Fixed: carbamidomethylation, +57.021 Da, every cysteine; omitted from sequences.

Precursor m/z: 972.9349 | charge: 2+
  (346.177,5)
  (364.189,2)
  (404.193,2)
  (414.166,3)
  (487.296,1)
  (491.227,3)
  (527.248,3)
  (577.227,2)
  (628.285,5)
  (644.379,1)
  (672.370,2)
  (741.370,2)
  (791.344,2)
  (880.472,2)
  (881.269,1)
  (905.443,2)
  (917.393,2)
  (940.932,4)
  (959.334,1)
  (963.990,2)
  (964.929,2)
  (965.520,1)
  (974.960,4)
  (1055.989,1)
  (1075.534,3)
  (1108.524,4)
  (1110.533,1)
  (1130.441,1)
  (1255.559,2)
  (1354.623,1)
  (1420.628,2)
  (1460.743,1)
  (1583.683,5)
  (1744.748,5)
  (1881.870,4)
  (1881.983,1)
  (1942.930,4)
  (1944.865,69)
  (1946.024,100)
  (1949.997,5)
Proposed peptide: LSYYYM[Oxidation]GFYIHSCPK
Match confidence: high, 90%
PTMs: oxidation on M6
Chemical formula: C92H125N19O24S2
Mass error: -1.7 ppm
Matched intensity: 41%
Cleavages seen: 9 of 14
From protein: Arginyl-tRNA--protein transferase 1 (Ate1, Q9Z2A5)
Residues: 399-413
Taxon: Mus musculus
Cleavage: one end was not made by the enzyme
Fragment annotation:
  (346.177,5) [b3-H2O]
  (364.189,2) [b3]
  (404.193,2) [y3]
  (414.166,3) [?]
  (487.296,1) [?]
  (491.227,3) [y4]
  (527.248,3) [b4]
  (577.227,2) [?]
  (628.285,5) [y5]
  (644.379,1) [?]
  (672.370,2) [?]
  (741.370,2) [y6]
  (791.344,2) [y12++]
  (880.472,2) [?]
  (881.269,1) [?]
  (905.443,2) [?]
  (917.393,2) [?]
  (940.932,4) [parent-CH4SO++]
  (959.334,1) [?]
  (963.990,2) [?]
  (964.929,2) [?]
  (965.520,1) [?]
  (974.960,4) [?]
  (1055.989,1) [?]
  (1075.534,3) [?]
  (1108.524,4) [y9]
  (1110.533,1) [?]
  (1130.441,1) [?]
  (1255.559,2) [y10]
  (1354.623,1) [y11-CH4SO]
  (1420.628,2) [?]
  (1460.743,1) [?]
  (1583.683,5) [?]
  (1744.748,5) [y13]
  (1881.870,4) [?]
  (1881.983,1) [?]
  (1942.930,4) [?]
  (1944.865,69) [parent]
  (1946.024,100) [?]
  (1949.997,5) [?]

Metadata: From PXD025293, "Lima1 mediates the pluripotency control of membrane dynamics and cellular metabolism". The origin of the sample is Mus musculus. Conditions of this sample: treatment: proximity-dependent biotinylation of Lima1 interactors; extract: anti-biotin antibody enrichment of biotinylated peptides. Digestion: trypsin. The instrument was timsTOF Pro. Fragment m/z values are singly charged equivalents where a charge could be assigned, and as recorded otherwise.